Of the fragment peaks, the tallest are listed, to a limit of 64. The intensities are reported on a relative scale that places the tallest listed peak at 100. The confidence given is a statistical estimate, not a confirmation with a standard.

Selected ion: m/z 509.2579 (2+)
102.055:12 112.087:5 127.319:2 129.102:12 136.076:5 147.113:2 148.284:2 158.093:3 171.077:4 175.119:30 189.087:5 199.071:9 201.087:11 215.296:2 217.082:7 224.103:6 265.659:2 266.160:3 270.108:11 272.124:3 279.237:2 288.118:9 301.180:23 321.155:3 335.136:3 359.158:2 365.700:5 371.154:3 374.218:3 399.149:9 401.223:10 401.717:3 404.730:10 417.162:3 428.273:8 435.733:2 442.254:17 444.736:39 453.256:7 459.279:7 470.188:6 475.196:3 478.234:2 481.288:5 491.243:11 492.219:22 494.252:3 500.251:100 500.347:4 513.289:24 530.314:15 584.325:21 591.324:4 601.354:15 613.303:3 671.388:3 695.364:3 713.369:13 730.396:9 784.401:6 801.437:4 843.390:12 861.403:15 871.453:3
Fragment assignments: a_1 102.055 | imm. R-17 112.087 | y_1-17 158.093 | y_1 175.119 | a_2 189.087 | b_2-18 199.071 | int AE 201.087 | b_2 217.082 | y_5^2 265.659 | b_3-18 270.108 | int AEA 272.124 | b_3 288.118 | y_6^2 301.180 | int SAEA 359.158 | y_7^2 365.700 | b_4-18 399.149 | y_8^2 401.223 | b_4 417.162 | y_9-18^2 435.733 | y_4-17 442.254 | y_9^2 444.736 | y_4 459.279 | b_5-18 470.188 | prec-18^2 500.251 | y_5-17 513.289 | y_5 530.314 | y_6-17 584.325 | y_6 601.354 | y_7-17 713.369 | y_7 730.396 | y_8-17 784.401 | y_8 801.437 | b_9 843.390
Leading candidate: ESAEAAGARR [near certain]
Mods: none | Elemental formula: C39H68N16O16 | Precursor mass error: +1.3 ppm | Matched intensity: 74% | Bond coverage: 7 of 9 | From protein: Cell shape-determining protein MreB (mreB, B2UP08) | Residues: 124-133 | Observed mass: 1016.501 Da | Stretches of unproven order: G7-R9

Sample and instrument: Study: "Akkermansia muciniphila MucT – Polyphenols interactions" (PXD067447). Source species: Akkermansia muciniphila ATCC BAA-835. Experimental condition: strain: MucT (ATCC BAA-835); material: cells; medium: basal medium; treatment: vehicle control; time: 21 h. Peptides were generated by digestion with trypsin. Fragment spectra were generated by HCD and measured on Orbitrap Exploris 480.